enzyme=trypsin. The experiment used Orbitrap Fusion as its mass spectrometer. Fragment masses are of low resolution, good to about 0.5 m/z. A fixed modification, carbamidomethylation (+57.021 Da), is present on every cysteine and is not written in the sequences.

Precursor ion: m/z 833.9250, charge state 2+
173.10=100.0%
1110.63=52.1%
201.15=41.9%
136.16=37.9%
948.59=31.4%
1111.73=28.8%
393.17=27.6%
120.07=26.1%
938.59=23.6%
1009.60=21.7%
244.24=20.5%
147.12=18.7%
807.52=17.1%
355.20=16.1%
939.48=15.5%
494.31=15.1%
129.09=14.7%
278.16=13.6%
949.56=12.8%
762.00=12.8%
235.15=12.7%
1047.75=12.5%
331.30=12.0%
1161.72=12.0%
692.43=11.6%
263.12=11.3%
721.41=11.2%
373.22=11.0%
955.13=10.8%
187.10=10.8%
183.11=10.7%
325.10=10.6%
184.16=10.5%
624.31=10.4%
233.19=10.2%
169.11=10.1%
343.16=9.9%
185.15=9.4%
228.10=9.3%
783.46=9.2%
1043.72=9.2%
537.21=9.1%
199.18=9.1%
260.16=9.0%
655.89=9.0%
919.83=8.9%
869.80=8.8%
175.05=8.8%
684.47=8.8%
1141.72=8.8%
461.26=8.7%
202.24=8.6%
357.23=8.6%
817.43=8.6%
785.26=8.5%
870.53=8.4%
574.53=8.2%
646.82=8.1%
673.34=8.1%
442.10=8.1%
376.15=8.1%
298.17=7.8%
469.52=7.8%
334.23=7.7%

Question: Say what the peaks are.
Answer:
y1 +K 147.12
y3 +AI 331.30
y6 +FNE 721.41
y8 +LN 948.59
y9 +V 1047.75
y10 +N 1161.72
b2 +YN 278.16
b3 +D 393.17
y1-H2O 129.09
y7-H2O 817.43
b3-NH3 376.15
b2-H2O or y2 260.16
imm. F 120.07
y8 13C 949.56

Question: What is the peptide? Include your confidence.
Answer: YNDLNVLNFNEAIK
ID confidence: secure, 99%
Competing matches: none found

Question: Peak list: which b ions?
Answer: b2 and b3.